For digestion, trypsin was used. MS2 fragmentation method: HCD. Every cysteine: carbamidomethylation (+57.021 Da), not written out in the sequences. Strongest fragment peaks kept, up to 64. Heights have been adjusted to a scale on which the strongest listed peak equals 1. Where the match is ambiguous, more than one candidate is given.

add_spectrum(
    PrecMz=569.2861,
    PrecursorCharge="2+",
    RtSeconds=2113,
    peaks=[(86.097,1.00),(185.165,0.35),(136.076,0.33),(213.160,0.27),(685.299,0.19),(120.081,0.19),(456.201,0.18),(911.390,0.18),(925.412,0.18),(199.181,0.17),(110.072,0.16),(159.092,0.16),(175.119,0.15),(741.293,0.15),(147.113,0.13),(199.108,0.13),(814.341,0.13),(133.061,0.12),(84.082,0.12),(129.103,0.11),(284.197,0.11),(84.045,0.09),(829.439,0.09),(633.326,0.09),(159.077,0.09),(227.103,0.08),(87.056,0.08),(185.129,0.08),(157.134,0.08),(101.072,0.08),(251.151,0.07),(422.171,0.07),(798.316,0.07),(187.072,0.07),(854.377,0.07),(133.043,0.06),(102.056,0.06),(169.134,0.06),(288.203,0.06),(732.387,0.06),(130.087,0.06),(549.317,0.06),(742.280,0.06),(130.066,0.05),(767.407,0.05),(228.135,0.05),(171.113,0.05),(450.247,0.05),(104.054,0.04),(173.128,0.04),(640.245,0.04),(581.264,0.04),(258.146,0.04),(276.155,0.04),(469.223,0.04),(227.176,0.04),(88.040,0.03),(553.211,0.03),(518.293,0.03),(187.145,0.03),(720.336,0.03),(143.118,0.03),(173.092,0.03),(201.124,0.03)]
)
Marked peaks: imm. L/I = 86.10, a2 = 185.17, b2 = 213.16, y8 = 925.41, y6 = 741.29, y1 = 147.11, imm. K-NH3 = 84.08, y1-H2O = 129.10, b3 = 284.20, y3 = 422.17, y7 = 854.38, imm. C(cam) = 133.04, y1-NH3 = 130.09, imm. M = 104.05, y5 = 640.25, imm. D = 88.04, y4 = 553.21
Suggested sequence: VLALTSMCDK
Confidence in the match: almost certain, 99%
Mass error: +0.6 ppm
Intensity explained: 41%
Precursor neutral mass: 1136.558 Da